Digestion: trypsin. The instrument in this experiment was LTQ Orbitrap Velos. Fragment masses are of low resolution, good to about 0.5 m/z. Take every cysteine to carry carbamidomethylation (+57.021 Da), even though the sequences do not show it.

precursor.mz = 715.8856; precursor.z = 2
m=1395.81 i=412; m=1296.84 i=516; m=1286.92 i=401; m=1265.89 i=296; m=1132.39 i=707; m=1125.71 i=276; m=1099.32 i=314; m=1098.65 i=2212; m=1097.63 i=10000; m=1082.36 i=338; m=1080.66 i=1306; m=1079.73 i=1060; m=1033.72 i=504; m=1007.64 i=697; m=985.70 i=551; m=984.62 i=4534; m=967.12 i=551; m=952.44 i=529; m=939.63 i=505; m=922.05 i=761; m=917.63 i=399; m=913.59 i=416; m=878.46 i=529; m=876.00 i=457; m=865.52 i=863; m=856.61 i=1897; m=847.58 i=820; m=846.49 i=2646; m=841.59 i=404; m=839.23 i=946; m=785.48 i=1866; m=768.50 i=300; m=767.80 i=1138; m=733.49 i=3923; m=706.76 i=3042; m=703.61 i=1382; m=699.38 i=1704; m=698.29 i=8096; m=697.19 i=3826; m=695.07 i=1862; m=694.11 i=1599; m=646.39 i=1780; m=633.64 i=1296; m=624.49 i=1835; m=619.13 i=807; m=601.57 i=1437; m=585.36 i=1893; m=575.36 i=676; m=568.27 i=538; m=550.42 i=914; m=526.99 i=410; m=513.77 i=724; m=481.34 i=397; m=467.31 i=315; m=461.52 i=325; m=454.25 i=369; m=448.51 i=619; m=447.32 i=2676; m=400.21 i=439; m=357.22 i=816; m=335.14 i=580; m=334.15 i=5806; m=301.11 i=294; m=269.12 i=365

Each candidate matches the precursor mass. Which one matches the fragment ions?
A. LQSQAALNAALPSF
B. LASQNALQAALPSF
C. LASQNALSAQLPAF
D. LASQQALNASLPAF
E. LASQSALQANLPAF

C, namely LASQNALSAQLPAF.

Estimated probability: 99%
Fragment annotation: 334.15 y3 | 400.21 b4 | 447.32 y4 | 448.51 y4 13C | 568.27 b6-NH3 | 575.36 y5 | 585.36 b6 | 646.39 y6 | 698.29 b7 | 699.38 b7 13C | 706.76 parent-H2O++ | 733.49 y7 | 768.50 b8-NH3 | 785.48 b8 | 846.49 y8 | 847.58 y8 13C | 856.61 b9 | 917.63 y9 | 984.62 b10 | 985.70 b10 13C | 1079.73 b11-H2O | 1080.66 b11-NH3 | 1097.63 b11 | 1098.65 b11 13C | 1265.89 b13